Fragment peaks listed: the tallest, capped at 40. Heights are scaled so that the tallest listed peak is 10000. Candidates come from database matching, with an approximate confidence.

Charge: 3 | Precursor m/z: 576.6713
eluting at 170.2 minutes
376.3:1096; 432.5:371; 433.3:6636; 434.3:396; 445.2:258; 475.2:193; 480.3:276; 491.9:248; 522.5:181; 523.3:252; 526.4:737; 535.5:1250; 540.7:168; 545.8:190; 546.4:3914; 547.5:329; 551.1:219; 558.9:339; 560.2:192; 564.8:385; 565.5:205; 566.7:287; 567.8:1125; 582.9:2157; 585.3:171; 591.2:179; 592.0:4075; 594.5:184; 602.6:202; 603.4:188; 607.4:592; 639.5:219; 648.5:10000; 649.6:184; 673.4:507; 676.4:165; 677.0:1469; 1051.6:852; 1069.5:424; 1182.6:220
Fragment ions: 376.3 (y1); 433.3 (y2); 491.9 (b6^2); 526.4 (b7-H2O^2); 535.5 (b7^2); 546.4 (y3); 547.5 (y3 iso1); 582.9 (b8-H2O^2); 592.0 (b8^2); 607.4 (b3); 639.5 (b9-H2O^2); 648.5 (b9^2); 677.0 (b10^2); 1051.6 (b7-H2O); 1069.5 (b7); 1182.6 (b8)
Leading candidate: (tmt)-YLTPYDSLLGK(tmt)
Confidence: 99%
Modifications: a TMT 6/10/11-plex tag on the N-terminus and a TMT 6/10/11-plex tag on K11
Matched intensity: 83%
Bond coverage: 6 of 10

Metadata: The sample comes from Homo sapiens. Recorded for this sample: run type: fraction series; strain: Jurkat; material: cells; health: T-cell acute lymphoblastic leukemia cell line; time: 4 hours; tmt channels: vehicle (DMSO) x3, ALV1 1 µM, ALV2 1 µM; fraction: 22. enzyme=trypsin. Setup: Orbitrap Fusion Lumos, CID. Fragment masses are of low resolution, good to about 0.5 m/z.